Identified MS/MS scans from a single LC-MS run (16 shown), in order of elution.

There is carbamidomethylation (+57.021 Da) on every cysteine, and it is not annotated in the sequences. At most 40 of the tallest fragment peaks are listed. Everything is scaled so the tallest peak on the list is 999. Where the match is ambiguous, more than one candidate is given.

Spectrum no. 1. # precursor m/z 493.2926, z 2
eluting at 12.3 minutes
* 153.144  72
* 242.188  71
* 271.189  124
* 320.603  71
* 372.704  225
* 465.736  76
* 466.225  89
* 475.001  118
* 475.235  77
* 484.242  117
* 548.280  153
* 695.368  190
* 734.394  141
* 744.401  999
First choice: LKPVTNGTR - 90%
Bonds covered: 2 of 8; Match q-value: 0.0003; Protein match: Large ribosomal subunit protein uL2 (rplB, O66434); Protein's organism: Aquifex aeolicus
Assigned peaks: y(7) (744.401); y(7)++ (372.704); y(5) (548.280); b(2) (242.188)

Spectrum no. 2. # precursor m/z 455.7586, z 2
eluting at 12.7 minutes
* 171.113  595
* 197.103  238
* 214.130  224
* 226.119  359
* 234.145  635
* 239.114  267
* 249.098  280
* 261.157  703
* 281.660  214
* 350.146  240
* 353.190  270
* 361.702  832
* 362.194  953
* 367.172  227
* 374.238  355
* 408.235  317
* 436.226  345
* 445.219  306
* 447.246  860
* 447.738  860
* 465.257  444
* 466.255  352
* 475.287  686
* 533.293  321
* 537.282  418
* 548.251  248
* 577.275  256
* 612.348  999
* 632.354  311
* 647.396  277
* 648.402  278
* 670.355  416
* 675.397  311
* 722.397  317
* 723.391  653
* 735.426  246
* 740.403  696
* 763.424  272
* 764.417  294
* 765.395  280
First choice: GIQHTINK - 99%
Bonds covered: 6 of 7; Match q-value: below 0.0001; Protein match: Glutamate-1-semialdehyde 2,1-aminomutase (hemL, O66998); Protein's organism: Aquifex aeolicus
Assigned peaks: y(5) (612.348); y(6)-NH3++ (362.194); parent-NH3++ (447.246); y(6)-H2O++ (361.702); y(2) (261.157); y(6) (740.403); y(4) (475.287); y(6)-NH3 (723.391); b(2) (171.113); b(5) (537.282); y(3) (374.238); b(4) (436.226); a(4) (408.235); y(6)-H2O (722.397); b(6)-H2O (632.354); b(7) (764.417); HT internal (239.114); QHT internal (367.172)

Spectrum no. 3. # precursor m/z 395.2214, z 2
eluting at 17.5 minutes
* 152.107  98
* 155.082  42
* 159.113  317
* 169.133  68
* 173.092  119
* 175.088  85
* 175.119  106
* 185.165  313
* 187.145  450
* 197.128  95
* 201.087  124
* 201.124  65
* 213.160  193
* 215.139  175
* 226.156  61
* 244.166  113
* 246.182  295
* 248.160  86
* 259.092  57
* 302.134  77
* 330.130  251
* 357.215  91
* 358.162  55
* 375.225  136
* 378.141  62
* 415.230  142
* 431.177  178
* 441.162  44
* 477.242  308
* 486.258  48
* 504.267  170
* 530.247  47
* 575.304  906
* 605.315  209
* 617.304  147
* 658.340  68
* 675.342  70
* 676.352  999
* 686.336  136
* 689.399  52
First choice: LTAEEVK - 99%
Bonds covered: 5 of 6; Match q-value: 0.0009; Protein match: PhoH-like protein (phoH, O67366); Protein's organism: Aquifex aeolicus
Assigned peaks: y(6) (676.352); y(5) (575.304); a(2) (187.145); y(2) (246.182); AEE internal (330.130); TAEE internal (431.177); b(2) (215.139); y(4) (504.267); y(3) (375.225); AE internal (201.087); TA internal (173.092); b(2)-H2O (197.128); y(3)-H2O (357.215); TAE internal (302.134); y(6)-H2O (658.340); EE internal (259.092); EEV internal (358.162); y(4)-H2O (486.258); TA-H2O internal (155.082)

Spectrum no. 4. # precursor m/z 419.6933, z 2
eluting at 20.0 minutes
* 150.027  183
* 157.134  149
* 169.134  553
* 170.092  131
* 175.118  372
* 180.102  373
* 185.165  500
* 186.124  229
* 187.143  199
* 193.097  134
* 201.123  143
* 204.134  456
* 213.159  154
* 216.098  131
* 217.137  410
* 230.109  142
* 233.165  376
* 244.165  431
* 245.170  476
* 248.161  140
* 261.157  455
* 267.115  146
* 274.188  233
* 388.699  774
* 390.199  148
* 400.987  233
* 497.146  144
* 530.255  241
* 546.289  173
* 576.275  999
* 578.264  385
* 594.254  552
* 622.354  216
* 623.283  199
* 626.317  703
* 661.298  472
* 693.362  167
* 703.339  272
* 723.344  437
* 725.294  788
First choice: IMGM(ox)ENK - 85% / IM(ox)GMENK - 15%
The site of the modification is ambiguous.
Bonds covered: 4 of 6; Protein match: Elongation factor G (fusA, O66428); Protein's organism: Aquifex aeolicus
Assigned peaks for the leading candidate: y(6) (725.294); y(5) (594.254); y(6)-CH4SO (661.298); y(2) (261.157); a(2) (217.137); y(5)-CH4SO (530.255); y(3) (390.199)

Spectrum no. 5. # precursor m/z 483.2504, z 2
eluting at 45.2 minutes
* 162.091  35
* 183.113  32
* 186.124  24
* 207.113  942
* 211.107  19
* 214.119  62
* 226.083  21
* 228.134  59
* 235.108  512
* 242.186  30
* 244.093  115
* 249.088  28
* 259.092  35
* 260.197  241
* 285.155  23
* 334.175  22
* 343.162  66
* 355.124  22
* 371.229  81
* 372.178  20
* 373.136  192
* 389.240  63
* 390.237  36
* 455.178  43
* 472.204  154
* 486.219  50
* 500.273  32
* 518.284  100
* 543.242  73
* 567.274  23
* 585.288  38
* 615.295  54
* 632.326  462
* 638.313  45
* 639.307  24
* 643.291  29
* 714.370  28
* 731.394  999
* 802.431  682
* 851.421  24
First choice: YAVNEEIK - 99%
Bonds covered: 6 of 7; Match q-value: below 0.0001; Protein match: Ribonucleoside-diphosphate reductase subunit beta (nrdB, O67475); Protein's organism: Aquifex aeolicus
Assigned peaks: y(6) (731.394); a(2) (207.113); y(7) (802.431); b(2) (235.108); y(5) (632.326); y(2) (260.197); NEE internal (373.136); VNEE internal (472.204); NE internal (244.093); y(4) (518.284); y(3)-H2O (371.229); VNE internal (343.162); y(3) (389.240); VN internal (214.119); y(5)-NH3 (615.295); NEEI internal (486.219); EE internal (259.092); y(4)-H2O (500.273); y(2)-H2O (242.186); y(6)-NH3 (714.370); VN-CO internal (186.124); AVN internal (285.155); NEE-H2O internal (355.124); b(3) (334.175); NE-H2O internal (226.083); EEI internal (372.178)

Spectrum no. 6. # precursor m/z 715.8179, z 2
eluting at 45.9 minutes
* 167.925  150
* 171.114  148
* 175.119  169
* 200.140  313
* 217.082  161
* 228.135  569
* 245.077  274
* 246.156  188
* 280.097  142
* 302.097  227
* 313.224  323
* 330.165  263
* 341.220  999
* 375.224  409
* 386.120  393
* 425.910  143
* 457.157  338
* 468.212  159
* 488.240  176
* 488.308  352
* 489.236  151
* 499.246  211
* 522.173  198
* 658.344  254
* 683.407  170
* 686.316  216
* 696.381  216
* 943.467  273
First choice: DEGGEGEVEAKPVD - 90%
Bonds covered: 5 of 13; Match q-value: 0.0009; Protein match: Chaperone protein DnaK (dnaK, O67118); Protein's organism: Aquifex aeolicus
Assigned peaks: b(2) (245.077); y(9) (943.467); y(3) (330.165); y(6) (658.344); b(3) (302.097); a(2) (217.082)

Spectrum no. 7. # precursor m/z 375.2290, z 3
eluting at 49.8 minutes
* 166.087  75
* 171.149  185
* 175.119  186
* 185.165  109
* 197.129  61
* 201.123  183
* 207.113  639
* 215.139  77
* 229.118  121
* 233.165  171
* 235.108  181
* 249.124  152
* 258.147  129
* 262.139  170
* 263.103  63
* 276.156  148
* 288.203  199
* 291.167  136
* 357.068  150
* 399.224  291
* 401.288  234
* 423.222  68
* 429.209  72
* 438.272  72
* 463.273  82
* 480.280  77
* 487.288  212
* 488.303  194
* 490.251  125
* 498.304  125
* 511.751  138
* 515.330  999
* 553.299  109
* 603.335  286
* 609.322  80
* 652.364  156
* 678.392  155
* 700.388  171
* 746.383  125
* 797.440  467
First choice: VVKPPIDVEK - 99%
Bonds covered: 6 of 9; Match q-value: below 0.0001; Protein match: Endoribonuclease YicC-like N-terminal domain-containing protein (aq_770, O66969); Protein's organism: Aquifex aeolicus
Assigned peaks: y(7) (797.440); y(7)++ (399.224); y(5) (603.335); a(2) (171.149); y(6) (700.388); y(2) (276.156); y(2)-H2O (258.147); y(4) (490.251); y(8)++ (463.273); b(9)-H2O++ (480.280); PPID internal (423.222)

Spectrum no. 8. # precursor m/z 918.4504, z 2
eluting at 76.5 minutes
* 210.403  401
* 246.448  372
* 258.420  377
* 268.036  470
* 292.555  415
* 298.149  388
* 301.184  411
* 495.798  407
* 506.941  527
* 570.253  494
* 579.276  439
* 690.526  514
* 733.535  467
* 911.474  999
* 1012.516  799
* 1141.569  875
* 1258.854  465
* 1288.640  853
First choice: IAYEAFETPNANPDRK - 90%
Bonds covered: 4 of 15; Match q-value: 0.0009; Protein match: MPN domain-containing protein (aq_1691, O67597); Protein's organism: Aquifex aeolicus
Assigned peaks: y(8) (911.474); y(10) (1141.569); y(11) (1288.640); y(9) (1012.516)

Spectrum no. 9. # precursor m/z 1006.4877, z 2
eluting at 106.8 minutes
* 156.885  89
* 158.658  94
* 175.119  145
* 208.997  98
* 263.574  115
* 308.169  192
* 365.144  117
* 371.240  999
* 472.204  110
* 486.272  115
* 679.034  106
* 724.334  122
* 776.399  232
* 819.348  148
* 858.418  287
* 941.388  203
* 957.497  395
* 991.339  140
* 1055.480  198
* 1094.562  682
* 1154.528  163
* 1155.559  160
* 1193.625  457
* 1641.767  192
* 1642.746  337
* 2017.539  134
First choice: AFEDENIVHVEGSVDPVR - 90%
Bonds covered: 7 of 17; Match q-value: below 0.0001; Protein match: Ribosome-binding ATPase YchF (ychF, O66865); Protein's organism: Aquifex aeolicus
Assigned peaks: y(3) (371.240); y(10) (1094.562); y(11) (1193.625); y(9) (957.497); y(8) (858.418); b(9) (1055.480); b(10) (1154.528); b(7) (819.348); y(1) (175.119); y(4) (486.272); DENI internal (472.204)

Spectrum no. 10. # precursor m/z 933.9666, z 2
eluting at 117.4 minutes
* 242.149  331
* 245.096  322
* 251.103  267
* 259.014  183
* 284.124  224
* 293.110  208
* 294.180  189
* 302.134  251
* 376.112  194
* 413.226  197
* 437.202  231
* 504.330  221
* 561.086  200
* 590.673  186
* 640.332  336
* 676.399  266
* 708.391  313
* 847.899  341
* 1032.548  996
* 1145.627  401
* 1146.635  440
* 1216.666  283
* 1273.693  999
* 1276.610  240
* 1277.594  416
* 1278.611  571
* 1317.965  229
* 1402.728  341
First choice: VSDYEGAINQNTALLMK - 99%
Bonds covered: 8 of 16; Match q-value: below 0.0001; Protein match: L-seryl-tRNA(Sec) selenium transferase (selA, O67140); Protein's organism: Aquifex aeolicus
Assigned peaks: y(12) (1273.693); y(9) (1032.548); y(10) 13C (1146.635); y(10) (1145.627); y(13) (1402.728); GAI internal (242.149); y(11) (1216.666); y(6) (676.399); b(3) (302.134); b(3)-H2O (284.124); y(4) (504.330); YE internal (293.110)

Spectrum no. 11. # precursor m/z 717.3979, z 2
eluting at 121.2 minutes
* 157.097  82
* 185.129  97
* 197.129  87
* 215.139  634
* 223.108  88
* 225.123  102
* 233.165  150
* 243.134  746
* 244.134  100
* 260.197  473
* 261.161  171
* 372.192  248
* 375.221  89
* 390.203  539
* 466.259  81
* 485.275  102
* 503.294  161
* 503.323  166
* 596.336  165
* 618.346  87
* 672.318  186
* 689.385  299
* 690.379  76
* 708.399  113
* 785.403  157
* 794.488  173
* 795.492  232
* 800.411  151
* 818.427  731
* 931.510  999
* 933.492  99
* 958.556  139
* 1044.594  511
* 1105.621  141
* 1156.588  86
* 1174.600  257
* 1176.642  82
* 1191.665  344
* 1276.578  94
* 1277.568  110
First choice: ELFLLEADKDLK - 99%
Bonds covered: 9 of 11; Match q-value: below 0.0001; Protein match: Uncharacterized protein aq_1163 (aq_1163, O67227); Protein's organism: Aquifex aeolicus
Assigned peaks: y(8) (931.510); b(2) (243.134); y(7) (818.427); a(2) (215.139); b(3) (390.203); y(9) (1044.594); y(2) (260.197); y(10) (1191.665); y(6) (689.385); b(10) (1174.600); b(3)-H2O (372.192); LF internal (261.161); y(4) (503.323); y(10)++ (596.336); y(7)-H2O (800.411); LF-CO internal (233.165); parent-H2O++ (708.399); b(4)-H2O (485.275); b(2)-H2O (225.123); y(3) (375.221); y(5) (618.346); b(10)-H2O (1156.588); y(8)++ (466.259)

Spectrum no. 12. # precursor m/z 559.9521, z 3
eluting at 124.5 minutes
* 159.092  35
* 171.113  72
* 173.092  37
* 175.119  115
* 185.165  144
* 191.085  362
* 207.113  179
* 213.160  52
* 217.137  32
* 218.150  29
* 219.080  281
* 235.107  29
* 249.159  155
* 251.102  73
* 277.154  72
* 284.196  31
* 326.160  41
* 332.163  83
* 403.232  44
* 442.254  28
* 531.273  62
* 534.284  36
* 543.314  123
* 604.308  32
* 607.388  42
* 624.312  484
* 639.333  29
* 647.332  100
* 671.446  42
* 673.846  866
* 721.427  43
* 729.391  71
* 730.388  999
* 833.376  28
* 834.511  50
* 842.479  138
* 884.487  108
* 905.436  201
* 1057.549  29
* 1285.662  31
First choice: SMIVWRPFEEVER - 99%
Bonds covered: 7 of 12; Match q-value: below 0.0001; Protein match: Small heat shock protein (Class I) (hspC, O67316); Protein's organism: Aquifex aeolicus
Assigned peaks: y(11)++ (730.388); y(10)++ (673.846); y(9)++ (624.312); a(2) (191.085); b(2) (219.080); y(7) (905.436); IV-CO internal (185.165); y(1) (175.119); b(3) (332.163); y(8)++ (531.273); IV internal (213.160); y(3) (403.232); imm. W (159.092); VWR internal (442.254)

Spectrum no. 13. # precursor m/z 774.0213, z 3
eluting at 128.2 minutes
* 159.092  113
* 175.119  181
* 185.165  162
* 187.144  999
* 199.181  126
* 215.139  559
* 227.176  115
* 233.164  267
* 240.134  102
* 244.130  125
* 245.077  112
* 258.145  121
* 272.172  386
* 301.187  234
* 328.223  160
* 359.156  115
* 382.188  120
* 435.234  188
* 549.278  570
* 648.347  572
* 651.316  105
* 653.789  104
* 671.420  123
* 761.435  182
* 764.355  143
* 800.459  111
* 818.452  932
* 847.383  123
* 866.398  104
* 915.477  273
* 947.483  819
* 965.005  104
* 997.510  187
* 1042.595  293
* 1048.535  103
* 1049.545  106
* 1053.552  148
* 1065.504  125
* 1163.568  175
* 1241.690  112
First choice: FLDETGTTYEDTEGLVNYPR - 90%
Bonds covered: 9 of 19; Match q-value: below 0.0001; Protein match: Uncharacterized protein (aq_1630, O67552); Protein's organism: Aquifex aeolicus
Assigned peaks: y(7) (818.452); y(5) (648.347); y(4) (549.278); y(2) (272.172); a(2) (233.164); y(3) (435.234); y(6) (761.435); y(1) (175.119); y(10) (1163.568); b(8)-H2O (847.383); DE internal (245.077); y(9) 13C (1049.545); y(9) (1048.535)

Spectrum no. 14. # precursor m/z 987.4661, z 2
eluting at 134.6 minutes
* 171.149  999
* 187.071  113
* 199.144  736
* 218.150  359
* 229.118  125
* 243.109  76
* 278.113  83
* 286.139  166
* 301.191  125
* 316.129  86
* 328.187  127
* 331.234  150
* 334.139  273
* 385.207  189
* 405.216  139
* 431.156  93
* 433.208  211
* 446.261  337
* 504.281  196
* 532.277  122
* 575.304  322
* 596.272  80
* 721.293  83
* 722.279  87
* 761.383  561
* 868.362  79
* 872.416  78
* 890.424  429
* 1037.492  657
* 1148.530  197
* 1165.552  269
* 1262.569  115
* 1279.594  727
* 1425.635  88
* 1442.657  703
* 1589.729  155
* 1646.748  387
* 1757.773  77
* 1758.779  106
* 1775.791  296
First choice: VVEGFYNQFEWEDIAK - 99%
Bonds covered: 13 of 15; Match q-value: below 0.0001; Protein match: Bifunctional phosphoglucose/phosphomannose isomerase (aq_750, O66954); Protein's organism: Aquifex aeolicus
Assigned peaks: a(2) (171.149); b(2) (199.144); y(10) (1279.594); y(11) (1442.657); y(8) (1037.492); y(6) (761.383); y(7) (890.424); y(13) (1646.748); y(2) (218.150); y(4) (446.261); y(5) (575.304); y(14) (1775.791); EGF internal (334.139); y(9) (1165.552); VEGF internal (433.208); y(9)-NH3 (1148.530); a(5) (504.281); b(4) (385.207); VEG internal (286.139); y(12) (1589.729); y(3) (331.234); b(3) (328.187); VE internal (229.118); b(5) (532.277); y(10)-NH3 (1262.569); EG internal (187.071); y(14)-NH3 (1758.779); WED internal (431.156); y(11)-NH3 (1425.635); EW internal (316.129); YN internal (278.113); y(7)-H2O (872.416); y(14)-H2O (1757.773); NQ internal (243.109)

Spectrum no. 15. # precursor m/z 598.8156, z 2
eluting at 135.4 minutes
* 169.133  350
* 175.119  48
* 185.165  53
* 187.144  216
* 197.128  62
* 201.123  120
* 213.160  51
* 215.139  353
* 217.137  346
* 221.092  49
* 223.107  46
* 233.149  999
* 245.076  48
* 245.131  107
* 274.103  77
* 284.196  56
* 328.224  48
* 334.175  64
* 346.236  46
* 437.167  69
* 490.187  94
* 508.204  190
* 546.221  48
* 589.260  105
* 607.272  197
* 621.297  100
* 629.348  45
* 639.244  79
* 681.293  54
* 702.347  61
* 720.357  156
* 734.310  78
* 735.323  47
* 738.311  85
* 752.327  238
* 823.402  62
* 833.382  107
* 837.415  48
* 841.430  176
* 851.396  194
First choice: LMSGEYAVITL - 99%
Bonds covered: 5 of 10; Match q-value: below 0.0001; Protein match: Uncharacterized protein (aq_390, O66711); Protein's organism: Aquifex aeolicus
Assigned peaks: y(2) (233.149); y(2)-H2O (215.139); a(2) (217.137); b(7) (752.327); b(8) (851.396); b(2) (245.131); b(8)-H2O (833.382); b(7)-H2O (734.310); SGE internal (274.103); SGEY internal (437.167); YAV internal (334.175); a(8) (823.402); AVI internal (284.196); b(6) (681.293); VI-CO internal (185.165); VI internal (213.160); y(3)-H2O (328.224); y(3) (346.236)

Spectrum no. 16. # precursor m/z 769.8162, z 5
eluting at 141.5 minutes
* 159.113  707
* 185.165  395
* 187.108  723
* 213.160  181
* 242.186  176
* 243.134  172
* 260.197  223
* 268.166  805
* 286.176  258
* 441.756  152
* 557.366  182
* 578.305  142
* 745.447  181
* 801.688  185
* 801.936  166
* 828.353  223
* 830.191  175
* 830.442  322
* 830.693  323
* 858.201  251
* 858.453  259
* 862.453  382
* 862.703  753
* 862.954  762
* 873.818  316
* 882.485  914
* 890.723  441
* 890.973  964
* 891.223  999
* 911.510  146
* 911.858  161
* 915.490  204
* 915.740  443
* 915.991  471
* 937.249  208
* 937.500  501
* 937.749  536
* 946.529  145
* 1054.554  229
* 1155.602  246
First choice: VSVIEDFDAHLPQFLELKPDVLAITGDHSTPSILK - 90%
Bonds covered: 12 of 34; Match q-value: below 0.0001; Protein match: Probable 2,3-bisphosphoglycerate-independent phosphoglycerate mutase (apgM, O66820); Protein's organism: Aquifex aeolicus
Assigned peaks: y(17)++ (882.485); b(3)-H2O (268.166); b(2) (187.108); a(2) (159.113); y(24)+++ (873.818); b(3) (286.176); y(11) (1155.602); y(10) (1054.554); y(2) (260.197); y(5) (557.366); y(7) (745.447); y(2)-H2O (242.186); y(8)++ (441.756); y(25)+++ (911.510); y(18)++ (946.529); y(11)++ (578.305)

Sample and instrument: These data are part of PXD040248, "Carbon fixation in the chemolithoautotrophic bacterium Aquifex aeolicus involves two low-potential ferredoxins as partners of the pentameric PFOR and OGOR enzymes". organism=Aquifex aeolicus. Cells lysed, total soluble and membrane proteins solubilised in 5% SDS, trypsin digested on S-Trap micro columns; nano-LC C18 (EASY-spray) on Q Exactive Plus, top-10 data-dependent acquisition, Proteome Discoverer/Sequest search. Sample details: strain: VF5; material: cells; medium: SME mineral medium with thiosulfate under H2/CO2; time: late exponential phase; extract: total protein extract (5% SDS), S-Trap digestion. Enzymatic digestion was performed using trypsin. Tandem mass spectra were obtained by HCD.